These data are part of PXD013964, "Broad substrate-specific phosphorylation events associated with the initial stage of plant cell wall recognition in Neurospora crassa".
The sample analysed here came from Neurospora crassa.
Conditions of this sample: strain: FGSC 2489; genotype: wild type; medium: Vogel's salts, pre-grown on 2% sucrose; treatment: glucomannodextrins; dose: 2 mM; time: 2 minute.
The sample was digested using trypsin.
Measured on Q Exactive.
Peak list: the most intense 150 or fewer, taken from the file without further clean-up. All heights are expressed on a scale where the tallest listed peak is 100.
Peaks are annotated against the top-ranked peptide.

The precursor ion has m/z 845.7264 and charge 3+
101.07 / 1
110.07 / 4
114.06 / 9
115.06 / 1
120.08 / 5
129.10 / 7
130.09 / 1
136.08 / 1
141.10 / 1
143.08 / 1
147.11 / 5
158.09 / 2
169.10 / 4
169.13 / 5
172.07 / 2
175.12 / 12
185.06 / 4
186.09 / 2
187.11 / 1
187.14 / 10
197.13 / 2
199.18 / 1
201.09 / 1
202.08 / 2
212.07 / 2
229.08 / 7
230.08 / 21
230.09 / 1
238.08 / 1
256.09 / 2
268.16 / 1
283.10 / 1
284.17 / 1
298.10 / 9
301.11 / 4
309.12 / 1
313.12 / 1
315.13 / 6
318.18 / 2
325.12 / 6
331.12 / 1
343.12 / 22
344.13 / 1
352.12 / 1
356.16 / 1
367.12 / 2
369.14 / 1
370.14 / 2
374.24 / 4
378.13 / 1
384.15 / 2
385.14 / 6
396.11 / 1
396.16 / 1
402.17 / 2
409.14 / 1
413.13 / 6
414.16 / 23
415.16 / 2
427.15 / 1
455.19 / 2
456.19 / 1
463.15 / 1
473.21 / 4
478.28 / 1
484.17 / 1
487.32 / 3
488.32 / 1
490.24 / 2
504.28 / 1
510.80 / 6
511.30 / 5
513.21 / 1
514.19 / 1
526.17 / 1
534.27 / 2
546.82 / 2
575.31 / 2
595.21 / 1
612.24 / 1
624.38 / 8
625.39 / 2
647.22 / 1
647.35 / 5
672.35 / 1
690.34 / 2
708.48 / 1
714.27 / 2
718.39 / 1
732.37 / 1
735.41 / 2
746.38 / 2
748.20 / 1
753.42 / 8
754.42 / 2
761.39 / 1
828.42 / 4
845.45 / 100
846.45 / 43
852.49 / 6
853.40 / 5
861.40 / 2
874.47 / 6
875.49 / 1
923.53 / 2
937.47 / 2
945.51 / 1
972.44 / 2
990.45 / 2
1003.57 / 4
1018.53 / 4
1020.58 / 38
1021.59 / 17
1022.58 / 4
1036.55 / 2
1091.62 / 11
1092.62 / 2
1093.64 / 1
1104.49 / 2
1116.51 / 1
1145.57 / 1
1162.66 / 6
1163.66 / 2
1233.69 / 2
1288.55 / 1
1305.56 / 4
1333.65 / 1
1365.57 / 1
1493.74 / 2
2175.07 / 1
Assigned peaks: 147.11 [y1]; 374.24 [y3]; 487.32 [y4]; 624.38 [y5]; 753.42 [y6]; 852.49 [y7]; 923.53 [y8]; 1020.58 [y9]; 510.80 [y9²⁺]; 1091.62 [y10]; 1162.66 [y11]; 1233.69 [y12]; 114.06 [b1]; 229.08 [b2]; 343.12 [b3]; 414.16 [b4]; 714.27 [b7]; 129.10 [y1-H2O]; 130.09 [y1-NH3]; 735.41 [y6-H2O]; 1003.57 [y9-NH3]; 325.12 [b3-H2O]; 526.17 [b5-NH3]; 201.09 [a2]; 315.13 [a3]; 141.10 [internal AP-CO]; 143.08 [internal AA]; 158.09 [internal NA-CO]; 169.10 [internal AP]; 172.07 [internal NG]; 186.09 [internal NA]; 202.08 [internal GSG]; 230.08 [internal DN]; 268.16 [internal PAV]; 301.11 [internal DNA]; 331.12 [internal AGSD]; 478.28 [internal HLNI]; 534.27 [internal PAVEH]; 647.35 [internal PAVEHL]; 110.07 [immonium H]; 115.06 [b1+i]; 344.13 [b3+i]; 415.16 [b4+i]; 488.32 [y4+i]; 511.30 [y9²⁺+i]; 625.39 [y5+i]; 754.42 [y6+i]; 1021.59 [y9+i]; 1022.58 [y9+2i]; 1092.62 [y10+i]; 1163.66 [y11+i]
Putative peptide: [Acetyl]-ADNAENGSGNAGSDAAAPAVEHLNIK (99%)
Mods: acetylation on the N-terminus | Chemical formula: C103H163N33O42 | Error: -2.4 ppm | Intensity explained: 47% | Cleavages seen: 16 of 25 | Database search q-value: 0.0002 | Source protein: SMT3 (NCU09813, V5IRJ6) | Residues: 2-27 | Species: Neurospora crassa | Measured neutral mass: 2534.157 Da | Residues whose order the peaks leave open: E5-G7, S8-D14, N24-I25